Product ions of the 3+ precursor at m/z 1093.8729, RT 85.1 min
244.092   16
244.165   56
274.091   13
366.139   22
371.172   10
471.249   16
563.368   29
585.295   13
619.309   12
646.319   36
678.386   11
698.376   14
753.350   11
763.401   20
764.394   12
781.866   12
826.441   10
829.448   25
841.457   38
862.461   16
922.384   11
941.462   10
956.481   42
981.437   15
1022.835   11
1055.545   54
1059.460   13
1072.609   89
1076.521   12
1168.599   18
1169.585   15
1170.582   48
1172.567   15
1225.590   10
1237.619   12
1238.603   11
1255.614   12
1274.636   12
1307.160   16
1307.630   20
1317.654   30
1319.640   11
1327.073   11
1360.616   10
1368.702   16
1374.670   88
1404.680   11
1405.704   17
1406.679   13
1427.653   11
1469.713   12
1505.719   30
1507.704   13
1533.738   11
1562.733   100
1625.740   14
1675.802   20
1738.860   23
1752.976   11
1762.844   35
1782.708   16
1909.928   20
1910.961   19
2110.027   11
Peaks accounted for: y4 at 563.368 | y5 +D at 678.386 | y6 +Y at 841.457 | y7 +D at 956.481 | y8 +V at 1055.545 | y9 +D at 1170.582 | y10 +F at 1317.654 | y11 +G at 1374.670 | y12 +M at 1505.719 | y12 2+ at 753.350 | y13 +G at 1562.733 | y13 2+ at 781.866 | y14 +L at 1675.802 | y15 +S at 1762.844 | y16 +F at 1909.928 | y18 +SL at 2110.027 | y24 2+ at 1404.680 | b4 at 471.249 | b5 +N at 585.295 | b6 +I at 698.376 | b7 +Q at 826.441 | b8 +D at 941.462 | b10 +N[Deamidated]I at 1169.585 | b11-H2O at 1238.603 | internal EN at 244.092
Proposed peptide: NVKENIQDN[Deamidated]ISLFSLGMGFDVDYDFLKR at M+1
Estimated probability: 90%
Calculated monoisotopic mass: 3277.5965 Da; Share of listed intensity explained: 50%; Bond coverage: 19 of 27; Organism: Homo sapiens; Neutral mass: 3278.597 Da (M+1 peak); Order not shown by the fragments: N1-E4, N9-I10, S11-L12, F25-R28

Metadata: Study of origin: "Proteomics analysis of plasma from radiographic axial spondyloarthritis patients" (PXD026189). The sample was taken from Homo sapiens. Conditions of this sample: material: depleted plasma; time: baseline; treatment: none (pre-treatment); clinical group: axial spondyloarthritis, responder. Digested with trypsin. For these measurements the instrument was Q Exactive HF.